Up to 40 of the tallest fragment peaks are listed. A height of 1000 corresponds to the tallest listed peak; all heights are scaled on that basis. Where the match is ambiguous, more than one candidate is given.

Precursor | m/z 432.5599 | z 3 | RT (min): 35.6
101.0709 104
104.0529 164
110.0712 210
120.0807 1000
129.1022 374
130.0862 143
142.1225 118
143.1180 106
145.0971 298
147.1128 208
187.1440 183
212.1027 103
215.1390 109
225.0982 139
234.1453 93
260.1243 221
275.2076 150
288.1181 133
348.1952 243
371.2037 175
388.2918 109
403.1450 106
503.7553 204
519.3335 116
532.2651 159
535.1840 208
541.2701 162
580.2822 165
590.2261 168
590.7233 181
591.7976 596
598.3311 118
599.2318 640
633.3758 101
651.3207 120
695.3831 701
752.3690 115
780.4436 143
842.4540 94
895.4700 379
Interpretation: ITE[Carbamidomethyl]DFNMLKK
Reliability: moderate, 80%
Not ruled out: ITED[Carbamidomethyl]FNMLKK [very weak, 5%]
Organism: Caenorhabditis elegans
Observed mass: 1294.658 Da
Peaks accounted for for the leading candidate: 104.0529 (imm M), 120.0807 (imm F), 129.1022 (y1-H2O), 130.0862 (y1-NH3), 147.1128 (y1), 187.1440 (a2), 215.1390 (b2), 260.1243 (TE[Carbamidomethyl]-CO internal), 275.2076 (y2), 288.1181 (TE[Carbamidomethyl] internal), 388.2918 (y3), 403.1450 (TE[Carbamidomethyl]D internal), 519.3335 (y4), 532.2651 (y8-H2O++), 541.2701 (y8++), 591.7976 (y9++), 633.3758 (y5), 780.4436 (y6), 895.4700 (y7)

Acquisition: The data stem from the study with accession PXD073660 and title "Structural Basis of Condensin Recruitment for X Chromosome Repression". The biological material was derived from Caenorhabditis elegans. Experimental condition: treatment: BS3 cross-linking; dose: 0.5 mM BS3; extract: in-gel trypsin digest of cross-linked bands. Digestion: trypsin. Instrument | Orbitrap Ascend.